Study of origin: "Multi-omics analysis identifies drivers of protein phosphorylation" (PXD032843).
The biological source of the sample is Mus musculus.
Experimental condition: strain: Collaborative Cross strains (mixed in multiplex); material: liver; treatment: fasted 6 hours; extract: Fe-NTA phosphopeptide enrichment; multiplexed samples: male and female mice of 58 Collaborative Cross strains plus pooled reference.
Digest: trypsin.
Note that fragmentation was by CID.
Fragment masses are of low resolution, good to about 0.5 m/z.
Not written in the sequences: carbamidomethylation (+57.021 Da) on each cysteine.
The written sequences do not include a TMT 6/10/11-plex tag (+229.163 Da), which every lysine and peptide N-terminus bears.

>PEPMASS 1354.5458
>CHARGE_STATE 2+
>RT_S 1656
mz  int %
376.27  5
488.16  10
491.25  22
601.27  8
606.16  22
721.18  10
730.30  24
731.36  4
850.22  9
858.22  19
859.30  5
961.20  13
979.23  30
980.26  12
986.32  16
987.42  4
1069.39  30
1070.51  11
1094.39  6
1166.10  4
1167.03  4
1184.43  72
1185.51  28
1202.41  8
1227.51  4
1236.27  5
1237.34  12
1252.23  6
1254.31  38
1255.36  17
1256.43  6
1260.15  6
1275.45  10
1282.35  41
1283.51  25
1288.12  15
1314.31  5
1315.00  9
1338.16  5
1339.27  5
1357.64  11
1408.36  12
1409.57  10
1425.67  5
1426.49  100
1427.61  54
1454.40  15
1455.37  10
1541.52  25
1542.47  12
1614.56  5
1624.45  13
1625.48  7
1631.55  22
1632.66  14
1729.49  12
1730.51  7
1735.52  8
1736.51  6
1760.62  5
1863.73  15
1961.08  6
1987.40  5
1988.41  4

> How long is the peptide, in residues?
A total of 18 residues.

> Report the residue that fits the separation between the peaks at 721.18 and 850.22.
They sit 129.04 apart, and that matches glutamate (E) (residue mass 129.04).

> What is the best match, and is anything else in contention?
EELEQQT[Phospho]DGDCDEEDDDK [0.99]

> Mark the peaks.
376.27 y1
488.16 b2
491.25 y2
601.27 b3
606.16 y3
721.18 y4
730.30 b4
731.36 b4 isotope
850.22 y5
858.22 b5
859.30 b5 isotope
961.20 y6-H2O
979.23 y6
980.26 y6 isotope
986.32 b6
987.42 b6 isotope
1069.39 b7-H3PO4
1070.51 b7-H3PO4 isotope
1094.39 y7
1184.43 b8-H3PO4
1185.51 b8-H3PO4 isotope
1236.27 y8-H2O
1237.34 y8-NH3
1254.31 y8
1255.36 y8 isotope
1282.35 b8
1283.51 b8 isotope
1339.27 b9
1408.36 y10-H2O
1426.49 y10
1427.61 y10 isotope
1454.40 b10
1455.37 b10 isotope
1541.52 y11
1542.47 y11 isotope
1614.56 b11
1624.45 y12-H3PO4
1625.48 y12-H3PO4 isotope
1631.55 b12-H3PO4
1632.66 b12-H3PO4 isotope
1729.49 b12
1730.51 b12 isotope
1760.62 b13-H3PO4

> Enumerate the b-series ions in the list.
b2, b3, b4, b5, b6, b8, b9, b10, b11 and b12.